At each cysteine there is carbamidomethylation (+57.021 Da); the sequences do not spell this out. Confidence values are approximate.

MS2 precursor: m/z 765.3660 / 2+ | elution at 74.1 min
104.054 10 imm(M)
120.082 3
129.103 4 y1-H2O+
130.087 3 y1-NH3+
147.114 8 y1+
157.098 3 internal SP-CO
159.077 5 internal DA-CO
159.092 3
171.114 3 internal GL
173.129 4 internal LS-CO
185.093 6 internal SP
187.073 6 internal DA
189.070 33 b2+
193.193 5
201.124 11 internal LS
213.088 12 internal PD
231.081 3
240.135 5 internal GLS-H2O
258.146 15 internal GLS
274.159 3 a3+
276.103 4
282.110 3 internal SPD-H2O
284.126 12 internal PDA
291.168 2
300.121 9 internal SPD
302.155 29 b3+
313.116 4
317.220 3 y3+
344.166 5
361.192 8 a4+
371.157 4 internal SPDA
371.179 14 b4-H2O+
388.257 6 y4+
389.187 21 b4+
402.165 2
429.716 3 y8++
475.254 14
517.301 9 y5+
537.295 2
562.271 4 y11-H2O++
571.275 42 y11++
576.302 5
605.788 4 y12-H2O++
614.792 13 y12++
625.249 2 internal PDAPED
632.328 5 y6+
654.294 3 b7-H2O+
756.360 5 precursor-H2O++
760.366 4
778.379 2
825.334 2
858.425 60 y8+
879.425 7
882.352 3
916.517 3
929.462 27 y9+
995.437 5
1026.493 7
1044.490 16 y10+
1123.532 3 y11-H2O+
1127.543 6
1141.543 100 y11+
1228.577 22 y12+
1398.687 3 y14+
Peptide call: MGLSPDAPEDEAGIK
Est. probability: 0.99
Mods: none | Formula: C64H104N16O25S | Share of listed intensity explained: 86% | Protein match: Acyl-protein thioesterase 2 (LYPLA2, O95372) | Residues: 79-93 | Protein's organism: Homo sapiens | Measured neutral mass: 1528.717 Da

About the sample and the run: Taxonomy: Homo sapiens. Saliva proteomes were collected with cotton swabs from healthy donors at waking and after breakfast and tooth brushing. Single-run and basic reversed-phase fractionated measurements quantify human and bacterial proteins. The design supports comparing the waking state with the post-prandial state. Sample conditions: material: saliva; clinical group: healthy; fraction: 4. The spectra were recorded with HCD fragmentation.